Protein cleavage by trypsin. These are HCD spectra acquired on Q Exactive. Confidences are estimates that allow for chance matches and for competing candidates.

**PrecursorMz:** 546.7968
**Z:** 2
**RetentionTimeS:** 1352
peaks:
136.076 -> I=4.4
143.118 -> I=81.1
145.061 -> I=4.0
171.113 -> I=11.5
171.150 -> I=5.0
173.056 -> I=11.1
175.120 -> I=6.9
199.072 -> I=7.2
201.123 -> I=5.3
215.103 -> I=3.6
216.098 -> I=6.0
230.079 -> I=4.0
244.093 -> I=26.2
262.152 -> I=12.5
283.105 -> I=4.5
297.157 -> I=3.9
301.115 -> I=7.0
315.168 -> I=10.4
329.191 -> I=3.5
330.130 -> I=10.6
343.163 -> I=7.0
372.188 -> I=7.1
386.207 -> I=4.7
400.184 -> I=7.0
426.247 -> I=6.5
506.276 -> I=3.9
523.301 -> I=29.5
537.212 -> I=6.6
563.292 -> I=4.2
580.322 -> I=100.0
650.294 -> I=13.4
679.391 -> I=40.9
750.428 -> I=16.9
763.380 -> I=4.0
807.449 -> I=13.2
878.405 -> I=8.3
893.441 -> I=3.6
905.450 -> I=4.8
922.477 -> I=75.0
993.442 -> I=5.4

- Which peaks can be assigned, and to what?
    580.322 y6
  143.118 a2
  922.477 y10
  679.391 y7
  523.301 y5
  244.093 int(N(deam)GA)
  750.428 y8
  807.449 y9
  171.113 b2
  173.056 int(N(deam)G)
  315.168 a4
  343.163 b4
  175.120 y1
  426.247 y4
  905.450 y10-NH3
  563.292 y6-NH3
  145.061 int(N(deam)G-CO)
  506.276 y5-NH3
  329.191 y3

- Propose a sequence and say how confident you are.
  GIN(deam)GAVGPPGPR
Certainty: high

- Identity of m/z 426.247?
  Ion: y4. m/z: 426.247. Corresponds to the last 4 residues (PGPR), charge 1+.